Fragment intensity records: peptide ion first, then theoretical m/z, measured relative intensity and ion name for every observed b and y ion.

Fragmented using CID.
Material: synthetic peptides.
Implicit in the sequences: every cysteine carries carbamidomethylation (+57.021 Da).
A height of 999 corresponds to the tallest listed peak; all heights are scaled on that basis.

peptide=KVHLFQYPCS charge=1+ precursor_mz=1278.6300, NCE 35
363.133:10 [y3]
478.314:30 [b4]
526.197:50 [y4]
625.382:70 [b5]
753.441:120 [b6]
801.324:20 [y6]
914.408:10 [y7]
916.504:999 [b7]
1013.557:30 [b8]
1051.467:150 [y8]
1150.535:50 [y9]
1173.587:90 [b9]

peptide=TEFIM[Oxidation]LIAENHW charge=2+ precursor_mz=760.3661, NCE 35
231.098:40 [b2]
342.156:70 [y2]
378.166:100 [b3]
441.727:10 [y7++]
456.199:130 [y3]
491.250:60 [b4]
515.245:30 [y8++]
571.787:20 [y9++]
585.242:310 [y4]
638.285:180 [b5]
645.321:360 [y10++]
656.279:999 [y5]
658.321:190 [b11++]
709.842:30 [y11++]
751.370:330 [b6]
769.363:150 [y6]
864.454:440 [b7]
882.447:220 [y7]
935.491:170 [b8]
1029.482:270 [y8]
1064.533:110 [b9]
1142.566:120 [y9]
1178.576:20 [b10]
1289.635:170 [y10]
1315.635:20 [b11]

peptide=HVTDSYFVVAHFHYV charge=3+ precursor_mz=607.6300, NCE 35
209.608:70 [y3++]
227.108:10 [b4++]
237.135:110 [b2]
281.150:110 [y2]
283.142:10 [y4++]
338.182:10 [b3]
351.672:70 [y5++]
387.190:60 [y6++]
418.208:50 [y3]
425.690:90 [b7++]
436.724:120 [y7++]
453.209:50 [b4]
475.224:140 [b8++]
486.259:100 [y8++]
524.759:70 [b9++]
540.241:310 [b5]
559.793:250 [y9++]
560.277:130 [b10++]
565.277:160 [y4]
628.807:120 [b11++]
641.324:30 [y10++]
684.840:70 [y11++]
702.336:320 [y5]
703.305:230 [b6]
742.354:50 [y12++]
770.870:999 [b13++]
773.373:200 [y6]
792.878:699 [y13++]
842.412:230 [y14++]
850.373:230 [b7]
852.402:140 [b14++]
872.441:160 [y7]
949.441:170 [b8]
971.510:70 [y8]
1048.510:40 [b9]
1118.578:20 [y9]
1119.547:60 [b10]
1403.674:10 [b12]

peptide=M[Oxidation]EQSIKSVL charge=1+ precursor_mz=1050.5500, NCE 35
405.144:230 [b3]
446.297:270 [y4]
492.176:100 [b4]
559.381:120 [y5]
605.260:220 [b5]
646.413:80 [y6]
733.355:80 [b6]
774.472:70 [y7]
820.387:340 [b7]
919.455:999 [b8]

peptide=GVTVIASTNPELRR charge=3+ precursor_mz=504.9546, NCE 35
157.097:40 [b2]
258.145:60 [b3]
335.703:10 [y5++]
357.213:110 [b4]
392.725:60 [y6++]
443.249:120 [y7++]
444.304:70 [y3]
470.297:140 [b5]
486.765:420 [y8++]
522.283:769 [y9++]
541.334:100 [b6]
578.825:749 [y10++]
628.366:220 [b7]
669.872:20 [b13++]
670.399:20 [y5]
678.883:999 [y12++]
729.414:20 [b8]

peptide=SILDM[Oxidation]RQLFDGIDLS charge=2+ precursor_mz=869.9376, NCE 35
334.161:20 [y3]
429.234:20 [b4]
487.260:10 [b8++]
504.266:30 [y5]
560.795:10 [b9++]
618.308:60 [b10++]
619.293:100 [y6]
646.819:130 [b11++]
703.361:270 [b12++]
713.338:20 [y12++]
732.371:50 [b6]
760.874:999 [b13++]
766.362:140 [y7]
769.880:100 [y13++]
817.416:699 [b14++]
826.422:40 [y14++]
860.429:70 [b7]
973.514:230 [b8]
1007.504:20 [y9]
1120.582:300 [b9]
1163.605:20 [y10]
1235.609:140 [b10]
1292.630:40 [b11]
1310.641:30 [y11]
1405.714:170 [b12]
1425.668:20 [y12]
1520.741:20 [b13]

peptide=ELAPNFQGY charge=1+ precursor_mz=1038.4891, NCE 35
514.230:30 [y4]
672.335:80 [b6]
725.325:999 [y6]
796.362:290 [y7]
800.394:140 [b7]
857.415:50 [b8]

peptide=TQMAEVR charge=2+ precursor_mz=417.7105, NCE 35
175.119:50 [y1]
230.114:460 [b2]
274.187:50 [y2]
361.154:100 [b3]
367.187:30 [y6++]
403.230:50 [y3]
474.267:220 [y4]
561.234:20 [b5]
605.308:999 [y5]

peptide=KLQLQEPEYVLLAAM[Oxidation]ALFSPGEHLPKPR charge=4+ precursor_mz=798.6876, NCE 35
272.172:21 [y2]
311.847:21 [y8+++]
370.245:21 [b3]
370.719:21 [b6++]
400.267:21 [y3]
467.267:11 [y8++]
483.329:54 [b4]
497.319:150 [y4]
515.793:172 [y9++]
532.617:11 [y14+++]
556.296:97 [y15+++]
559.309:430 [y10++]
565.298:54 [b9++]
579.975:64 [y16+++]
610.404:54 [y5]
611.388:107 [b5]
614.832:247 [b10++]
617.670:118 [y17+++]
632.844:548 [y11++]
655.364:107 [y18+++]
671.374:279 [b11++]
688.387:21 [y19+++]
689.385:644 [y12++]
724.904:634 [y13++]
727.916:269 [b12++]
740.430:129 [b6]
742.742:86 [y20+++]
747.462:64 [y6]
763.435:354 [b13++]
818.107:54 [y22+++]
833.940:859 [y15++]
837.483:107 [b7]
861.449:75 [b23+++]
869.459:999 [y16++]
872.471:204 [b15++]
876.505:54 [y7]
899.144:54 [b24+++]
903.807:32 [y24+++]
907.990:150 [b16++]
926.001:623 [y17++]
931.495:43 [b25+++]
933.526:21 [y8]
941.502:64 [y25+++]
964.532:75 [b17++]
966.525:97 [b8]
974.193:86 [b26+++]
982.543:311 [y18++]
984.188:140 [y26+++]
1006.544:54 [b27+++]
1021.883:21 [y27+++]
1030.579:129 [y9]
1032.077:97 [y19++]
1038.066:54 [b18++]
1081.582:97 [b19++]
1113.609:64 [y20++]
1117.611:54 [y10]
1129.589:64 [b9]
1130.108:64 [b20++]
1226.656:21 [y22++]
1228.657:97 [b10]
1264.680:21 [y11]
1341.741:64 [b11]
1348.212:11 [b24++]
1454.825:43 [b12]
1525.862:21 [b13]

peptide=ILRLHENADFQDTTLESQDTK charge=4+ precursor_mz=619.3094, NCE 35
248.160:70 [y2]
354.861:23 [b9+++]
363.187:70 [y3]
410.706:209 [y7++]
438.756:23 [b7++]
446.570:70 [b11+++]
461.230:139 [y8++]
474.275:46 [b8++]
484.913:70 [b12+++]
491.246:139 [y4]
496.361:46 [b4]
511.754:46 [y9++]
518.595:325 [b13+++]
531.788:163 [b9++]
552.278:209 [b14+++]
569.267:93 [y10++]
578.278:674 [y5]
589.972:139 [b15+++]
605.322:93 [b10++]
633.419:372 [b5]
660.292:23 [y17+++]
661.997:93 [b17+++]
669.352:186 [b11++]
697.987:23 [y18+++]
704.683:139 [b18+++]
706.831:23 [y12++]
707.321:999 [y6]
726.865:349 [b12++]
743.026:256 [b19+++]
764.344:46 [y13++]
777.389:581 [b13++]
787.715:70 [y20+++]
799.863:46 [y14++]
820.405:511 [y7]
827.913:859 [b14++]
876.505:23 [b7]
884.455:302 [b15++]
921.452:163 [y8]
948.976:93 [b16++]
992.492:23 [b17++]

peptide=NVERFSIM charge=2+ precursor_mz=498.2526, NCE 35
150.058:200 [y1]
214.119:240 [b2]
263.142:330 [y2]
343.161:60 [b3]
350.174:40 [y3]
367.185:70 [b6++]
391.697:20 [y6++]
423.727:340 [b7++]
441.231:90 [y7++]
646.331:70 [b5]
653.344:100 [y5]
733.363:340 [b6]
782.387:999 [y6]
846.447:789 [b7]
881.455:30 [y7]

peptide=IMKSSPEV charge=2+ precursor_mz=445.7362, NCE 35
245.132:148 [b2]
247.129:74 [y2]
322.675:74 [b6++]
323.674:19 [y6++]
344.182:166 [y3]
373.227:240 [b3]
387.197:999 [b7++]
389.194:19 [y7++]
431.214:111 [y4]
518.246:37 [y5]
547.291:74 [b5]
644.344:55 [b6]
646.341:518 [y6]
773.386:444 [b7]
777.381:130 [y7]